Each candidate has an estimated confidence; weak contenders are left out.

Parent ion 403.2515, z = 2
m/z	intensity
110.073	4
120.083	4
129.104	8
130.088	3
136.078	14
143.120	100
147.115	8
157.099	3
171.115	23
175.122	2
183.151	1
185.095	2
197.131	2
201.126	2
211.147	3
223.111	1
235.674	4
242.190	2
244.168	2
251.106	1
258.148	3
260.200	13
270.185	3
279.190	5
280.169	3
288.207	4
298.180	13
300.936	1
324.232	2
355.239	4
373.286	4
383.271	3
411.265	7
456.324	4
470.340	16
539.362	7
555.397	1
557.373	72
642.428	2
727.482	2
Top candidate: YSVPVLK
Chance of being right: 0.90
Mass error: +17.2 ppm
Matched intensity: 16%
Bond coverage: 5 of 6
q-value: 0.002
Measured neutral mass: 804.488 Da
Peaks accounted for: 129.104: y1-H2O, 130.088: y1-NH3, 136.078: imm Y, 147.115: y1, 223.111: a2, 242.190: y2-H2O, 251.106: b2, 260.200: y2, 456.324: y4, 555.397: y5, 642.428: y6

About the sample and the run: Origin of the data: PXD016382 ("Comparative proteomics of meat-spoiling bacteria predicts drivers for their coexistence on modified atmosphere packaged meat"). Experimental condition: material: bacterial cells; medium: meat simulation medium; time: exponential growth phase. Enzyme used for proteolysis: trypsin. Instrument: Q Exactive HF-X, HCD.